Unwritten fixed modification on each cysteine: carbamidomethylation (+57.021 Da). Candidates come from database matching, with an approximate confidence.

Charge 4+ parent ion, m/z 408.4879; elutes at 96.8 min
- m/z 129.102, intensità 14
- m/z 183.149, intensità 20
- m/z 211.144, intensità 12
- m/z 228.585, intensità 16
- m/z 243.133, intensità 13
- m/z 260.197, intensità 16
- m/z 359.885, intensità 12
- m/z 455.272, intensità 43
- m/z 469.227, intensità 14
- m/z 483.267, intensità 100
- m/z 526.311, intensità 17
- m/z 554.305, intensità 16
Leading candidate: ARPSAAPLEEIVHIK
Confidence: tentative, 60%
Also possible: something else - tentative, 40%
Fragment assignments:
m/z 129.102: y1-H2O
m/z 183.149: internal PL-CO
m/z 211.144: internal PL
m/z 243.133: internal LE
m/z 260.197: y2
m/z 359.885: y9+++
m/z 455.272: a5
m/z 469.227: internal PLEE
m/z 483.267: b5
m/z 526.311: a6
m/z 554.305: b6

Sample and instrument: Biological source: Caenorhabditis elegans. Proteins were cut into peptides with trypsin. Measured on Q Exactive HF (HCD).